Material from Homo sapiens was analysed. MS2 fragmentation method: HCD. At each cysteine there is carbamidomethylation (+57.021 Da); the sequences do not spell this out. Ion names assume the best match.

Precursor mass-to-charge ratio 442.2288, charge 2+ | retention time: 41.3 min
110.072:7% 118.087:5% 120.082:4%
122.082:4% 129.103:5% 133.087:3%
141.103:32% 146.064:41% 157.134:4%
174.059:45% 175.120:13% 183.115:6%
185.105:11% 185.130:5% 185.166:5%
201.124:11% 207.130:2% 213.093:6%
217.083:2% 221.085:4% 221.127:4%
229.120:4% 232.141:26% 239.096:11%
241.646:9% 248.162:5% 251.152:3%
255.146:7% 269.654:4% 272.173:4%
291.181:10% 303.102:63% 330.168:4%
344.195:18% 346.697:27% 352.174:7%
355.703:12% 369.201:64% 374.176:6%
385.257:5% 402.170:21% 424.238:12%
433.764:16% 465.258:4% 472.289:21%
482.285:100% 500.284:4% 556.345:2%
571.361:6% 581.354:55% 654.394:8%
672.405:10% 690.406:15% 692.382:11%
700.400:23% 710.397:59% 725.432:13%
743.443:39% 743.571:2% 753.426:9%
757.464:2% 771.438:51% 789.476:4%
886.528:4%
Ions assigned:
m/z 175.120: y1 +R
m/z 232.141: y2 +G
m/z 369.201: y3 +H
m/z 482.285: y4 +I
m/z 241.646: y4^2+
m/z 581.354: y5 +V
m/z 291.181: y5^2+
m/z 710.397: y6 +E
m/z 355.703: y6^2+
m/z 174.059: b1 +(+42.01)-M
m/z 303.102: b2 +E
m/z 402.170: b3 +V
m/z 352.174: y3-17
m/z 465.258: y4-17
m/z 692.382: y6-18
m/z 346.697: y6-18^2+
m/z 146.064: a1
m/z 374.176: a3
m/z 201.124: int(EV-28)
m/z 229.120: int(EV)
m/z 251.152: int(IH)
m/z 110.072: imm H
Matches:
  (+42.01)-MEVIHGR [very strong, 99%]
Explained intensity: 60%
Cleavages seen: 6 of 6
Neutral mass: 882.443 Da